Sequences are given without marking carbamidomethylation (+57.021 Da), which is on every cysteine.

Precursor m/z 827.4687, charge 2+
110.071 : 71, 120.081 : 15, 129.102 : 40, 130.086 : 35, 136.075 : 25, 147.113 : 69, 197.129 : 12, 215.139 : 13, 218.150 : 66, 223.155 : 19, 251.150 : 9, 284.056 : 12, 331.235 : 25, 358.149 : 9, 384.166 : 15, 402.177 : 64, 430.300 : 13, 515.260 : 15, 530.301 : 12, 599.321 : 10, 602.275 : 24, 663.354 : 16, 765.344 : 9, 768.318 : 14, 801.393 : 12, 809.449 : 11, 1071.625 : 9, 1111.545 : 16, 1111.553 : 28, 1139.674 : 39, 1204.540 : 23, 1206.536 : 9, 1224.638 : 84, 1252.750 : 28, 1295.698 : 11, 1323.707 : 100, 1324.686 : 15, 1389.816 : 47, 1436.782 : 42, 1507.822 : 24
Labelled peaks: y1 +K (147.11), y2 +A (218.15), y3 +L (331.24), y4 +V (430.30), y10 (1139.67), y11 +I (1252.75), y12 +H (1389.82), b3 +YTH (402.18), b4 +I (515.26), b9 (1111.55), b10 +I (1224.64), b11 +V (1323.71), b12 +L (1436.78), b13 +A (1507.82), y1-H2O (129.10), y1-NH3 (130.09), b3-H2O (384.17), internal HI-CO (223.16), internal HI (251.15), H immonium (110.07), Y immonium (136.08)
ID: YTHIVDRPEIVLAK
Assignment confidence: confident, 99%
Other contenders: -
Mods: none | Elemental formula: C76H124N20O21 | Matched intensity: 77% | Backbone bonds with an ion: 8 of 13 | From protein: Nebulin isoform X1 (neb, A0AC58GGB3) | Organism: Danio rerio | Precursor neutral mass: 1652.923 Da | Stretches of unproven order: Y1-T2, V5-E9

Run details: The sample was obtained from Danio rerio. The sample: material: larval heads. Proteolytic enzyme: trypsin. Data acquired on Q Exactive. Fragment peaks have been charge-reduced to 1+ wherever their charge could be determined.